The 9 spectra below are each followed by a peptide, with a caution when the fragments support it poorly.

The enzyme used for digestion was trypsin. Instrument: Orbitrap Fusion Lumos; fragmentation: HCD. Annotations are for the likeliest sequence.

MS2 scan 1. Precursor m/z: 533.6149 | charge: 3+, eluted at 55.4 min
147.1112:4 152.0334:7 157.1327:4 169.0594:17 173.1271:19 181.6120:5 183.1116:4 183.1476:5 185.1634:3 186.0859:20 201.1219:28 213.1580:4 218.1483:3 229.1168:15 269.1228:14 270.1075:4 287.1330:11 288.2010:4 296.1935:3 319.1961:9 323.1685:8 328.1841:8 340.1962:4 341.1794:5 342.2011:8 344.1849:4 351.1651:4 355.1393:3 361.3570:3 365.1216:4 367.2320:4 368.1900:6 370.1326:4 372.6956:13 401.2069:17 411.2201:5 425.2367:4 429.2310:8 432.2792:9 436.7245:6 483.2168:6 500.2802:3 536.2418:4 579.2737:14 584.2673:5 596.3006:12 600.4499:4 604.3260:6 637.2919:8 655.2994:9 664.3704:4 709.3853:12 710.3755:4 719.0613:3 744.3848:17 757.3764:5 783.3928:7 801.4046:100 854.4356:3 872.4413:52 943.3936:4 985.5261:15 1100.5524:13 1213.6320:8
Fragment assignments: 147.1112: y1 +K, 218.1483: y2 +A, 319.1961: y3 +T, 432.2792: y4 +L, 604.3260: y6 +GD, 344.1849: y7++ +T[Dehydrated], 744.3848: y8 +G, 372.6956: y8++, 801.4046: y9 +G, 401.2069: y9++, 872.4413: y10 +A, 436.7245: y10++, 985.5261: y11 +L, 1100.5524: y12 +D, 1213.6320: y13 +L, 186.0859: b2 +GQ, 287.1330: b3 +T, 201.1219: y2-NH3, 783.3928: y9-H2O, 854.4356: y10-H2O, 169.0594: b2-NH3, 269.1228: b3-H2O, 270.1075: b3-NH3, 368.1900: b4-H2O, 596.3006: b6-H2O, 709.3853: b7-H2O, 185.1634: int(VL-CO), 213.1580: int(VL), 229.1168: int(LD), 328.1841: int(VLD), 342.2011: int(LDL), 429.2310: int(TVLD)
Proposed peptide: GQTVLDLAGGT[Dehydrated]GDLTAK
How sure: high, 90%
Next best: none
PTMs: dehydration on T11; Matched intensity: 73%; Bonds covered: 14 of 16; Precursor neutral mass: 1597.823 Da

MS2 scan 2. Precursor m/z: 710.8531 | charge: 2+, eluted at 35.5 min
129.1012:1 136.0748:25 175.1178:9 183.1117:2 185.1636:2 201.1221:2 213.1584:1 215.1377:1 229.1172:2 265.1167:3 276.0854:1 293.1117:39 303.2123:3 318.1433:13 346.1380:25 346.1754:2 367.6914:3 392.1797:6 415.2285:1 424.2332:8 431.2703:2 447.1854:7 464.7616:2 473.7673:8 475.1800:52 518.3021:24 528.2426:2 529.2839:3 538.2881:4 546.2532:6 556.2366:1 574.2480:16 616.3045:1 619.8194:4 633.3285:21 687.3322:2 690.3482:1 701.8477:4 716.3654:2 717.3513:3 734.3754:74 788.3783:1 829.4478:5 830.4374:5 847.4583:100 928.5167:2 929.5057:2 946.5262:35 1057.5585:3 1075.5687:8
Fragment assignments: 175.1178: y1 +R, 303.2123: y2 +K, 431.2703: y3 +Q, 518.3021: y4 +S, 633.3285: y5 +D, 734.3754: y6 +T, 367.6914: y6++, 847.4583: y7 +L, 424.2332: y7++, 946.5262: y8 +V, 473.7673: y8++, 1075.5687: y9 +E, 538.2881: y9++, 619.8194: y10++ +Y, 346.1380: b3 +[Glu->pyro-Glu]-EAY, 475.1800: b4 +E, 574.2480: b5 +V, 687.3322: b6 +L, 788.3783: b7 +T, 616.3045: y5-NH3, 716.3654: y6-H2O, 717.3513: y6-NH3, 829.4478: y7-H2O, 830.4374: y7-NH3, 415.2285: y7-H2O++, 928.5167: y8-H2O, 929.5057: y8-NH3, 464.7616: y8-H2O++, 1057.5585: y9-H2O, 529.2839: y9-H2O++, 556.2366: b5-H2O, 318.1433: a3, 447.1854: a4, 546.2532: a5, 701.8477: parent-H2O++, 185.1636: int(VL-CO), 201.1221: int(EV-CO), 213.1584: int(VL), 215.1377: int(LT), 229.1172: int(EV), 265.1167: int(YE-CO), 293.1117: int(YE), 392.1797: int(YEV), 136.0748: Imm-Y
Proposed peptide: [Glu->pyro-Glu]-EAYEVLTDSQKR
How sure: moderate, 75%
Next best: none
Precursor neutral mass: 1419.692 Da

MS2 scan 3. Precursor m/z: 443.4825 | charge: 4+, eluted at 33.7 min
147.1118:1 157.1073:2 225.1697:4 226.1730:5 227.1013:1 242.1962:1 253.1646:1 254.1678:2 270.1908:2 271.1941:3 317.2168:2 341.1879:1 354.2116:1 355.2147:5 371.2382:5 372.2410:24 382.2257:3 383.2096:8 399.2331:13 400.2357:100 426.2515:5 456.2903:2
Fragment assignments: none
Proposed peptide: no peptide assigned
Precursor neutral mass: 1769.901 Da

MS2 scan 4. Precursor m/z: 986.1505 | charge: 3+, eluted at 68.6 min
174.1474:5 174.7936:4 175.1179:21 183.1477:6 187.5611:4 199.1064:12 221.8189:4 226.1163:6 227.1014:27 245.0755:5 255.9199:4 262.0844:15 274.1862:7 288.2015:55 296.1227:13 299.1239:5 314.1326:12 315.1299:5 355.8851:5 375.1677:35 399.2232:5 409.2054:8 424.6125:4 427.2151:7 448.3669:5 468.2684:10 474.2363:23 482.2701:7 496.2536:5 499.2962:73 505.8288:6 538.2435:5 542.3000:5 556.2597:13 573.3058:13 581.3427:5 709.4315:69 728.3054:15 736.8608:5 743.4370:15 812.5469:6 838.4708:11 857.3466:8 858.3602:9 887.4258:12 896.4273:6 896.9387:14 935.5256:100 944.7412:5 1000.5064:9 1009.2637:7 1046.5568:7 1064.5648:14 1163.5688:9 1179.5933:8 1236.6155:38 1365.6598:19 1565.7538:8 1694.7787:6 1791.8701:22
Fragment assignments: 175.1179: y1 +R, 274.1862: y2 +V, 499.2962: y4 +PQ, 709.4315: y6 +PL, 838.4708: y7 +E, 935.5256: y8 +P, 468.2684: y8++, 1064.5648: y9 +E, 1179.5933: y10 +D, 1236.6155: y11 +G, 1365.6598: y12 +E, 1791.8701: y16, 262.0844: b2 +M[Oxidation]N, 375.1677: b3 +I, 474.2363: b4 +V, 573.3058: b5 +V, 887.4258: b8 +AQD, 1000.5064: b9 +L, 1163.5688: b10 +Y, 482.2701: y4-NH3, 1046.5568: y9-H2O, 199.1064: int(PE-CO), 226.1163: int(PQ), 227.1014: int(PE), 245.0755: int(DE), 296.1227: int(PES-H2O), 314.1326: int(PES), 315.1299: int(AQD), 427.2151: int(PESL), 556.2597: int(PESLE)
Proposed peptide: M[Oxidation]NIVVAQDLYPESLEGDEPEPLPQVR with an M+2 precursor
How sure: very high, 99%
Next best: none
PTMs: oxidation on M1; Matched intensity: 71%; Bonds covered: 17 of 25; Precursor neutral mass: 2955.430 Da (M+2 peak)

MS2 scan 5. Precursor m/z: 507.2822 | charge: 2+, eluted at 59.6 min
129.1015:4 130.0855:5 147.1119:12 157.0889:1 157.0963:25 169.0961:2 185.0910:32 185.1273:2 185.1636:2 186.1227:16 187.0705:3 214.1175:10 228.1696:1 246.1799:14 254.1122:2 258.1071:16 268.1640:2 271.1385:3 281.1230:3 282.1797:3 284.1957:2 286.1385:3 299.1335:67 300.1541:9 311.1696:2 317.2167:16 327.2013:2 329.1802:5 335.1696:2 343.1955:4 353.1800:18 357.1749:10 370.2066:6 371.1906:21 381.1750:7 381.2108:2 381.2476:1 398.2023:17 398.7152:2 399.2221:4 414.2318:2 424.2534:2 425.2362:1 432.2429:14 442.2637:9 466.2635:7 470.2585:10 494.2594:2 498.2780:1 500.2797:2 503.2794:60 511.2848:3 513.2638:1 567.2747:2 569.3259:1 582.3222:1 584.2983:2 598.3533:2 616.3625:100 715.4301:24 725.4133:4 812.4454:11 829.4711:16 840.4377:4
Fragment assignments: 147.1119: y1 +K, 246.1799: y2 +V, 317.2167: y3 +A, 432.2429: y4 +D, 503.2794: y5 +A, 616.3625: y6 +L, 715.4301: y7 +V, 829.4711: y8 +N, 185.0910: b2 +[Formyl]-GV, 299.1335: b3 +N, 398.2023: b4 +V, 511.2848: b5 +L, 582.3222: b6 +A, 129.1015: y1-H2O, 130.0855: y1-NH3, 228.1696: y2-H2O, 414.2318: y4-H2O, 598.3533: y6-H2O, 812.4454: y8-NH3, 281.1230: b3-H2O, 381.1750: b4-NH3, 494.2594: b5-NH3, 157.0963: a2, 271.1385: a3, 370.2066: a4, 498.2780: parent-H2O++, 185.1273: int(LA), 186.1227: int(VN-CO), 187.0705: int(AD), 214.1175: int(VN), 258.1071: int(ADA), 284.1957: int(VLA), 286.1385: int(DAV), 300.1541: int(LAD), 327.2013: int(NVL), 357.1749: int(ADAV), 371.1906: int(LADA), 399.2221: int(VLAD)
Proposed peptide: [Formyl]-GVNVLADAVK
How sure: moderate, 80%
Next best: none
Precursor neutral mass: 1012.550 Da

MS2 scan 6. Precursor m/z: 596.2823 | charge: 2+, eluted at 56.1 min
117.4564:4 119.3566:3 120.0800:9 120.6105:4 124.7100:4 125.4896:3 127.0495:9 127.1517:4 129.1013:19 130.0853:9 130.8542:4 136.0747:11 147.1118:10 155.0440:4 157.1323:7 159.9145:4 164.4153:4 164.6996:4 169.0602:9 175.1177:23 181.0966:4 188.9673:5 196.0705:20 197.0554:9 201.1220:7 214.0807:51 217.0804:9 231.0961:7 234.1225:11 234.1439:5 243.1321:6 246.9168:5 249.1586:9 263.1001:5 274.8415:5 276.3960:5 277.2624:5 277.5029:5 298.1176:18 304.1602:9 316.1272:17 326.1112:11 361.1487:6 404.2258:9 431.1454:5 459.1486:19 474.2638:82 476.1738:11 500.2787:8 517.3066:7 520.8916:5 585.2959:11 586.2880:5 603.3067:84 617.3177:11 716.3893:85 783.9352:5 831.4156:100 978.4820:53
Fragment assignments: 175.1177: y1 +R, 304.1602: y2 +E, 474.2638: y4 +GL, 603.3067: y5 +E, 716.3893: y6 +L, 831.4156: y7 +D, 978.4820: y8 +F, 214.0807: b2 +[Acetyl]-GN, 361.1487: b3 +F, 476.1738: b4 +D, 585.2959: y5-H2O, 196.0705: b2-H2O, 197.0554: b2-NH3, 459.1486: b4-NH3, 243.1321: int(LE), 263.1001: int(FD), 120.0800: Imm-F
Proposed peptide: [Acetyl]-GNFDLEGLER
How sure: moderate, 65%
Next best: none
Precursor neutral mass: 1190.550 Da

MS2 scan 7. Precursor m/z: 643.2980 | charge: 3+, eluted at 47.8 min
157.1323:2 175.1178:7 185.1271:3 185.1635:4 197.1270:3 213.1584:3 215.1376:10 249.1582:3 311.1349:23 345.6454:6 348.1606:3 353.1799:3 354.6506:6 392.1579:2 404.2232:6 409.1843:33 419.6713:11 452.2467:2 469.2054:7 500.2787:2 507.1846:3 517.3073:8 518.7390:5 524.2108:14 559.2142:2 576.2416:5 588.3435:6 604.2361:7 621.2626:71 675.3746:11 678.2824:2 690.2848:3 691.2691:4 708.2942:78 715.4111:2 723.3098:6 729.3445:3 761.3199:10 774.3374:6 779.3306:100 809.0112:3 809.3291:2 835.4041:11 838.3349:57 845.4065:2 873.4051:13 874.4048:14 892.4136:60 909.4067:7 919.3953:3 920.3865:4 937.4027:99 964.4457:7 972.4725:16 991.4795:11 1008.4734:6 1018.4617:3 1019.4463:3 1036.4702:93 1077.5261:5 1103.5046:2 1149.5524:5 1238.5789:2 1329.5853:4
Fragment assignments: 175.1178: y1 +R, 409.1843: y3 +AM[Dioxidation], 524.2108: y4 +D, 621.2626: y5 +P, 311.1349: y5++, 708.2942: y6 +S, 354.6506: y6++, 779.3306: y7 +A, 892.4136: y8 +I, 991.4795: y9 +V, 576.2416: b5, 723.3098: b6 +F, 838.3349: b7 +D, 419.6713: b7++, 937.4027: b8 +V, 469.2054: b8++, 1036.4702: b9 +V, 518.7390: b9++, 1149.5524: b10 +I, 392.1579: y3-NH3, 507.1846: y4-NH3, 604.2361: y5-NH3, 690.2848: y6-H2O, 691.2691: y6-NH3, 345.6454: y6-H2O++, 761.3199: y7-H2O, 874.4048: y8-H2O, 559.2142: b5-NH3, 774.3374: b7-CH4SO, 873.4051: b8-CH4SO, 919.3953: b8-H2O, 972.4725: b9-CH4SO, 1018.4617: b9-H2O, 1019.4463: b9-NH3, 909.4067: a8, 1008.4734: a9, 964.4457: parent++, 157.1323: int(IA-CO), 185.1271: int(IA), 185.1635: int(VI-CO), 213.1584: int(VI)
Proposed peptide: KGEM[Oxidation]NFDVVIASPDAM[Dioxidation]R
How sure: high, 90%
Next best: none
PTMs: oxidation on M4 and dioxidation on M16; Matched intensity: 89%; Bonds covered: 11 of 16; Precursor neutral mass: 1926.872 Da

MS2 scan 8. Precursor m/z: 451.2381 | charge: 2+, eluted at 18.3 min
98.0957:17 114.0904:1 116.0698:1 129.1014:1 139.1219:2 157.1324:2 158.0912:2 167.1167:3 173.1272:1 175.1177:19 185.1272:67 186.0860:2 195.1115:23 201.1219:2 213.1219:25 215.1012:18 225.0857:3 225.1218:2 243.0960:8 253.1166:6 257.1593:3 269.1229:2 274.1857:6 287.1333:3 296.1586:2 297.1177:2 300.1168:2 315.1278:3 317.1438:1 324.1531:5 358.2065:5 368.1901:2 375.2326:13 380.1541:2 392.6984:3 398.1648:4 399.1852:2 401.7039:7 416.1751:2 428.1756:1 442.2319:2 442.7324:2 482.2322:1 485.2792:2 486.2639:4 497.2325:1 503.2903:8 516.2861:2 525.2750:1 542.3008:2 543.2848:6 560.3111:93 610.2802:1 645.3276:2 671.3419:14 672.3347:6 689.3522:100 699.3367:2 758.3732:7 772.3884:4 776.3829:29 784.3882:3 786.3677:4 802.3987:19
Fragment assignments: 175.1177: y1 +R, 274.1857: y2 +V, 375.2326: y3 +T, 503.2903: y4 +Q, 560.3111: y5 +G, 689.3522: y6 +E, 776.3829: y7 +S, 213.1219: b2 +[Delta:H(2)C(2)]-VS, 399.1852: b4 +EG, 158.0912: y1-NH3, 257.1593: y2-NH3, 358.2065: y3-NH3, 485.2792: y4-H2O, 486.2639: y4-NH3, 542.3008: y5-H2O, 543.2848: y5-NH3, 671.3419: y6-H2O, 758.3732: y7-H2O, 195.1115: b2-H2O, 324.1531: b3-H2O, 610.2802: b6-H2O, 98.0957: a1, 185.1272: a2, 442.2319: parent-H2O++, 173.1272: int(TV-CO), 186.0860: int(GQ), 201.1219: int(TV), 269.1229: int(GQT-H2O), 287.1333: int(GQT), 297.1177: int(EGQ-H2O), 315.1278: int(EGQ), 416.1751: int(EGQT), 442.7324: parent-H2O++ isotope
Proposed peptide: [Delta:H(2)C(2)]-VSEGQTVR
How sure: low, 60%
Next best: none
Precursor neutral mass: 900.462 Da

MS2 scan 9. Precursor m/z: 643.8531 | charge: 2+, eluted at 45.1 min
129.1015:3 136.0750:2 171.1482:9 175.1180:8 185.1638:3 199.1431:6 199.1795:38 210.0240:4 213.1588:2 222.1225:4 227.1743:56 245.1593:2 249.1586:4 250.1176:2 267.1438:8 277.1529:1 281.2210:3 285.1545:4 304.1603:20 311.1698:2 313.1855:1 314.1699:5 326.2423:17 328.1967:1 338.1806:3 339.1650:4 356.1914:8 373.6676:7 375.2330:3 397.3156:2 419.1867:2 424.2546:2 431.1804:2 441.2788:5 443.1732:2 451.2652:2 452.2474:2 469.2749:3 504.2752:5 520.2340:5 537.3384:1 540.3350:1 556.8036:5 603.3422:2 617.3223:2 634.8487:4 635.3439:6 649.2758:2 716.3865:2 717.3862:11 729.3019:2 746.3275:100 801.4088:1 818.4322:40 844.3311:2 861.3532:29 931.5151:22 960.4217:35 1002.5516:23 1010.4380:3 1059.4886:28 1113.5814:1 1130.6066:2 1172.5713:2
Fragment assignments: 175.1180: y1 +R, 375.2330: y3 +SI, 504.2752: y4 +E, 603.3422: y5 +V, 717.3862: y6 +N, 818.4322: y7 +T, 931.5151: y8 +I, 1002.5516: y9 +A, 1130.6066: y10 +Q, 285.1545: b2 +[Formyl]-KQ, 356.1914: b3 +A, 469.2749: b4 +I, 556.8036: b10++, 801.4088: y7-NH3, 1113.5814: y10-NH3, 267.1438: b2-H2O, 338.1806: b3-H2O, 339.1650: b3-NH3, 451.2652: b4-H2O, 452.2474: b4-NH3, 277.1529: b5-NH3++, 129.1015: a1, 328.1967: a3, 441.2788: a4, 634.8487: parent-H2O++, 635.3439: parent-NH3++, 313.1855: int(QAI)
Proposed peptide: [Formyl]-KQAITNVESIR
How sure: moderate, 65%
Next best: K[Formyl]QAITNVESIR - very low, 25%
Precursor neutral mass: 1285.692 Da